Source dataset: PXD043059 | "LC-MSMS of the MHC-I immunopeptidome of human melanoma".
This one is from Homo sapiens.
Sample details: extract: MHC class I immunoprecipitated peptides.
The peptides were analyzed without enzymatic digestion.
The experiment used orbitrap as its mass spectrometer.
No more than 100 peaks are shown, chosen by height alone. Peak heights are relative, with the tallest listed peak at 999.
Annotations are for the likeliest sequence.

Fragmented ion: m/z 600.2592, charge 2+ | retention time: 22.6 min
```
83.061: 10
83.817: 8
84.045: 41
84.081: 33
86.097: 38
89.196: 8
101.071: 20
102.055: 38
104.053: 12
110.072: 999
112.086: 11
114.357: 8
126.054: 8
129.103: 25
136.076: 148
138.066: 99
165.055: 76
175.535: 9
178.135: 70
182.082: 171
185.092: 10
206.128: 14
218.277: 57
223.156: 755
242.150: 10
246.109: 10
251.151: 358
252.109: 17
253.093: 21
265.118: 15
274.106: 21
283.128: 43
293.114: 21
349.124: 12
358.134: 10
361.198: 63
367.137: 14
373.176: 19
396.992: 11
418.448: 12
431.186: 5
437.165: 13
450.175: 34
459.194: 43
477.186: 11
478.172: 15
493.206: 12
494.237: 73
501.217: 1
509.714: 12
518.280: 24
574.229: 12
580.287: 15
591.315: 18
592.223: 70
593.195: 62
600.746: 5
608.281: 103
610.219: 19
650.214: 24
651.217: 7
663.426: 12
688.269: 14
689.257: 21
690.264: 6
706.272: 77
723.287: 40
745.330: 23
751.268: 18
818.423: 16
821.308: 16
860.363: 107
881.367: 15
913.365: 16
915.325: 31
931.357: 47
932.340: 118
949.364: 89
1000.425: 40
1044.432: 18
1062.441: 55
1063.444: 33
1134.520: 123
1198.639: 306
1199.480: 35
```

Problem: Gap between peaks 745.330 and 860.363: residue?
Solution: The observed gap, 115.033, agrees with the residue mass of aspartate (D), 115.027.

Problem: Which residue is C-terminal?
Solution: Y, tyrosine.

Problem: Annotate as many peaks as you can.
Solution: 84.045 = Q-NH3 immonium; 86.097 = L/I immonium; 101.071 = Q immonium; 110.072 = H immonium; 136.076 = Y immonium; 182.082 = y1; 223.156 = a2; 242.150 = internal IQ; 251.151 = b2; 252.109 = internal NH; 253.093 = internal HD; 265.118 = y2-H2O; 283.128 = y2; 358.134 = internal QDN; 361.198 = b3-H2O; 367.137 = internal DNH; 373.176 = b6²⁺; 437.165 = y4-H2O; 459.194 = b8²⁺; 494.237 = b4; 509.714 = b9²⁺; 574.229 = y5-H2O; 580.287 = a5; 608.281 = b5; 688.269 = y6-H2O; 689.257 = y6-NH3; 690.264 = y6-NH3 M+1; 706.272 = y6; 745.330 = b6; 821.308 = y7; 860.363 = b7; 931.357 = y8-H2O; 932.340 = y8-NH3; 949.364 = y8; 1000.425 = b9-H2O; 1044.432 = y9-H2O; 1062.441 = y9; 1063.444 = y9 M+1

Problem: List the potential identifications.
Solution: HIQDNHDGTY
Match confidence: 99%
Competing matches: none close

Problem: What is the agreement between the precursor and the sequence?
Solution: The theoretical value, m/z 600.2574, yields a relative error of +2.9 ppm.

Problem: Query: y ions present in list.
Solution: y1, y2, y6, y7, y8 and y9.

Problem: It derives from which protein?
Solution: Filamin-A (FLNA, P21333), residues 1595 to 1604.